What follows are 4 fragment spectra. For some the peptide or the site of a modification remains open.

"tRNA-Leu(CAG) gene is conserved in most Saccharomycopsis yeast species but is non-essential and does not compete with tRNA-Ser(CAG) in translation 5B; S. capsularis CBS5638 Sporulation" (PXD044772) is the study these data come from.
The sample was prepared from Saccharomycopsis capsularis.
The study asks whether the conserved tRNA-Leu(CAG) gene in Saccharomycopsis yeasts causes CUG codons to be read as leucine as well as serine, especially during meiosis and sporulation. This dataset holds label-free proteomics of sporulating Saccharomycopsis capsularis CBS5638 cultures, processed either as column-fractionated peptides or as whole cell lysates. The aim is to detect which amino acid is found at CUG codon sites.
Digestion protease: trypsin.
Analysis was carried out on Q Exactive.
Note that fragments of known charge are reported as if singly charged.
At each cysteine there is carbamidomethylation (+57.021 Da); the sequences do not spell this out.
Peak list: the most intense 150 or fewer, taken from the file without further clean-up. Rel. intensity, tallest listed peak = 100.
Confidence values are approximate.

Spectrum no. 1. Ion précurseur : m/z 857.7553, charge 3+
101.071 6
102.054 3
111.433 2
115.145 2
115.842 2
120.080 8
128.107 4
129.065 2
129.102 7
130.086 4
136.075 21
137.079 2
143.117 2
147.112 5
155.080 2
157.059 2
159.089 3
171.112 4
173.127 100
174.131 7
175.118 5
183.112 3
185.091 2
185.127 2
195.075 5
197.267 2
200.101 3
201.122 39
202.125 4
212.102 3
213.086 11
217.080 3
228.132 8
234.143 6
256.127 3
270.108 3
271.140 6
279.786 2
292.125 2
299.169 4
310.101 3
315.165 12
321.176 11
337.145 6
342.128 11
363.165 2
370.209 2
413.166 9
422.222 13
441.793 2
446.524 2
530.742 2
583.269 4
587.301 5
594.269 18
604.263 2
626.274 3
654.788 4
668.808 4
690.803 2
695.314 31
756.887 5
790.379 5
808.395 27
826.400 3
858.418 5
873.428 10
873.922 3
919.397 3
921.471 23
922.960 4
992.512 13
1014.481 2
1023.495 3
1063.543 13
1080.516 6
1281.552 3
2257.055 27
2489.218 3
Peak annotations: no assignments
Ranked matches: no peptide assigned

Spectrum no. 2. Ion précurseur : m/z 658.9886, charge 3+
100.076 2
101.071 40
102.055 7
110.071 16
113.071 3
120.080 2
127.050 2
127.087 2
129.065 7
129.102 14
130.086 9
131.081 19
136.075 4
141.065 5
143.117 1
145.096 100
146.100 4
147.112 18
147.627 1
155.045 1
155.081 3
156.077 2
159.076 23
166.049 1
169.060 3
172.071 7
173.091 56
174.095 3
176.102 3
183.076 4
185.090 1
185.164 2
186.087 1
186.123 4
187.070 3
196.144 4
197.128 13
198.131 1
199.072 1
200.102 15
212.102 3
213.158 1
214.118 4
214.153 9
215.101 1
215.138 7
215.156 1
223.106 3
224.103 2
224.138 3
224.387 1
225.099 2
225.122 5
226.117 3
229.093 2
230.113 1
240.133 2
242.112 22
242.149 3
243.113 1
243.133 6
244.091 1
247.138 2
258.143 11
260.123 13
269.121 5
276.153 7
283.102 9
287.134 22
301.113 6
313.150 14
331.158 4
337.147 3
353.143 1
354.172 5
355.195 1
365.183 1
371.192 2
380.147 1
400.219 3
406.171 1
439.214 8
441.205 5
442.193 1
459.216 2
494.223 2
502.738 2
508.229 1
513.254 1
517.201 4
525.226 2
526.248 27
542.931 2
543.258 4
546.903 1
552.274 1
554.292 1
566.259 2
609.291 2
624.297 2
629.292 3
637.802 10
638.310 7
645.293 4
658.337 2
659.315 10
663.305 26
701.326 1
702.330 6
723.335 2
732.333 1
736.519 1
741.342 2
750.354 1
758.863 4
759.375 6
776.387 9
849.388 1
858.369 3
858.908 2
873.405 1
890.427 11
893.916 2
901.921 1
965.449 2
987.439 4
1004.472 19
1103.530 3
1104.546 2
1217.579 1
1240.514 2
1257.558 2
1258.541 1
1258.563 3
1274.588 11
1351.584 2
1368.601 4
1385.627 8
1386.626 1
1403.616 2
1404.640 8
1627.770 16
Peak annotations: y1 at 147.11, y2 at 276.15, y4 at 552.27, y5 at 609.29, y12++ at 701.33, y15++ at 858.91, b3 at 258.14, b4 at 355.20, y1-NH3 at 130.09, b3-H2O at 240.13, b12-NH3++ at 624.30, b14-H2O at 1404.64, a2 at 129.10, immonium E at 102.06, immonium F at 120.08
Ranked matches:
#1 VGTPAM[Oxidation]TTRGFETGEFEK at M+1 (very low)
#2 ADKPNHNLNYGFQTVEK (very low)

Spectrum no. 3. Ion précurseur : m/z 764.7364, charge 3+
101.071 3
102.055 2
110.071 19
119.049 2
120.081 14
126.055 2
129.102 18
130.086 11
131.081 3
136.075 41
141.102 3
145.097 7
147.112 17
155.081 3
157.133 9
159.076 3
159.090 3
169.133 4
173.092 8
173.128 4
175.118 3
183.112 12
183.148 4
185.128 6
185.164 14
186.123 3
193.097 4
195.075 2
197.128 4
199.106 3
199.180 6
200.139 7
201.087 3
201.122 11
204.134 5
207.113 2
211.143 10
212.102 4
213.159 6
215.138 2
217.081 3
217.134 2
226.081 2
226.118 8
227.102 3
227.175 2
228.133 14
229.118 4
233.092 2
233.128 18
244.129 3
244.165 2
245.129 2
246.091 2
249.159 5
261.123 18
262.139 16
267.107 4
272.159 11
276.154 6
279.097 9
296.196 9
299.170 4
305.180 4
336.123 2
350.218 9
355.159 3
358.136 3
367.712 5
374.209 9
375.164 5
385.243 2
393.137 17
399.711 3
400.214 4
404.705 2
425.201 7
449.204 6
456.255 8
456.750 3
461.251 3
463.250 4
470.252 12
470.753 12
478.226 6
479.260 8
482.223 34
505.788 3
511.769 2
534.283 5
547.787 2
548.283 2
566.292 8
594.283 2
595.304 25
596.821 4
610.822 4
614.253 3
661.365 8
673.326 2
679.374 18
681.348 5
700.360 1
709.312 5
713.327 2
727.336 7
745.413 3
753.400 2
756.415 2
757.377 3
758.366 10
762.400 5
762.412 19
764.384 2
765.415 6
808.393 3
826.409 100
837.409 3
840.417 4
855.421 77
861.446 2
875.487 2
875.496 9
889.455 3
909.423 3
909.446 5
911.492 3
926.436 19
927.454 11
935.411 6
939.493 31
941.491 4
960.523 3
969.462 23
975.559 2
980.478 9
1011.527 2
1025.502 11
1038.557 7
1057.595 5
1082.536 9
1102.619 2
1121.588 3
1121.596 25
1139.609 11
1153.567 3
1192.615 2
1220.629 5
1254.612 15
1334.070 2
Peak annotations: y1 at 147.11, y2 at 262.14, y3 at 425.20, y4 at 482.22, y5 at 595.30, y6 at 758.37, y7 at 855.42, y8 at 969.46, y9 at 1082.54, y10 at 1153.57, y11 at 1254.61, b2 at 227.18, b12++ at 661.37, y1-H2O at 129.10, y1-NH3 at 130.09, y2-H2O at 244.13, y7-H2O at 837.41, a2 at 199.18, int VTA at 272.16, int ALN at 299.17, int NPY at 375.16, int LVTA at 385.24, int TALN at 400.21, int IGYD at 449.20, int PYIGYD at 709.31, immonium E at 102.06, immonium H at 110.07, immonium Y at 136.08
Ranked matches:
#1 LLHESLMLVTALNPYIGYDK at M+2 (high)
Monoisotopic mass: 2289.2079 Da
Cleavages seen: 12 of 19

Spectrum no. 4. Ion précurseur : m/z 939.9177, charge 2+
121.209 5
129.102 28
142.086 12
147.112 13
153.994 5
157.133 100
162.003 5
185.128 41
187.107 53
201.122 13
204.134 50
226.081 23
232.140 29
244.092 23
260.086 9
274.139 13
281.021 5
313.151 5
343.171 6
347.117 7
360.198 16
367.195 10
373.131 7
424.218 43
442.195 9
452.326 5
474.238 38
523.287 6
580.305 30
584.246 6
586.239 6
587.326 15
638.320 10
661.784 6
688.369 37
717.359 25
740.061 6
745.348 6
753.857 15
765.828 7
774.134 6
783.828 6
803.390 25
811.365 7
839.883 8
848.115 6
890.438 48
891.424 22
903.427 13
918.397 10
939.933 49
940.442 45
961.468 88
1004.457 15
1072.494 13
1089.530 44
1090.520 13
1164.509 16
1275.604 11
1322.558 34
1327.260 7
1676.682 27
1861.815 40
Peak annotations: no assignments
Ranked matches: unassigned